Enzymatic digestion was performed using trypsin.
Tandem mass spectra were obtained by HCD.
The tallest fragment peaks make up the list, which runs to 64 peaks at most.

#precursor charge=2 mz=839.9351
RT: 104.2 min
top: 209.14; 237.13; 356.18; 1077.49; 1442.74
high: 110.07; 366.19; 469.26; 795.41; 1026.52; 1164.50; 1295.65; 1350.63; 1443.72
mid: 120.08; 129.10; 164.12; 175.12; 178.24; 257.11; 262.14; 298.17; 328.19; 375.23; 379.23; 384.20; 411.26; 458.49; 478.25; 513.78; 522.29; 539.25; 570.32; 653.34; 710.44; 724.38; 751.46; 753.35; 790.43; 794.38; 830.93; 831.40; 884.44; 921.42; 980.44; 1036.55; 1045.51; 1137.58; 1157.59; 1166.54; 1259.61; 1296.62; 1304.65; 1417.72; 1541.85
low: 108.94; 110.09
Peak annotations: y2 +DK (262.14), y3 +I (375.23), y4 +F (522.29), y5 +M (653.34), y6 +A (724.38), y7 +A (795.41), y9 +QL (1036.55), y10 +T (1137.58), y12 +SA (1295.65), y13 +F (1442.74), b2 +HV (237.13), b3 +F (384.20), b9++ (478.25), b10 +A (1026.52), b10++ (513.78), b11 +M (1157.59), b12 +F (1304.65), b13 +I (1417.72), y1-H2O (129.10), b3-H2O (366.19), a2 (209.14), precursor-H2O++ (830.93), H immonium (110.07), F immonium (120.08)
Candidate sequences:
#1 HVFSATQLAAMFIDK (prob. 0.99)
Precursor mass error: +0.5 ppm | Backbone bonds with an ion: 10 of 14 | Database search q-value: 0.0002 | Measured neutral mass: 1677.856 Da | Residues the ladder does not order: H1-V2, S4-A5, Q7-L8, D14-K15